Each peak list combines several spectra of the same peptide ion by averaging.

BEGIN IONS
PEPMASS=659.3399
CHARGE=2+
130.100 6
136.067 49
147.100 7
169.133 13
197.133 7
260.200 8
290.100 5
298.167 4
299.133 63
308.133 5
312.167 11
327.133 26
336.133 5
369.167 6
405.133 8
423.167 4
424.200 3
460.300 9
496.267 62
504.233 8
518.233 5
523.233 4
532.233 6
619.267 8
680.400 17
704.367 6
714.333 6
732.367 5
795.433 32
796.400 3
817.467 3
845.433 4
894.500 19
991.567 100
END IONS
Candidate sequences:
* YYPVDGYSLLK - 99%
Share of listed intensity explained: 68%
Stretches of unproven order: G6-Y7, S8-L9, L10-K11
Peak identities: int. PV-CO = 169.13, int. PV = 197.13, y2 = 260.20, a2 = 299.13, b2 = 327.13, b3 = 424.20, y4 = 460.30, y9^2 = 496.27, y6 = 680.40, y7 = 795.43, y8 = 894.50, y9 = 991.57

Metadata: Sample source (organism): Rattus norvegicus. Method used for fragmentation: CID.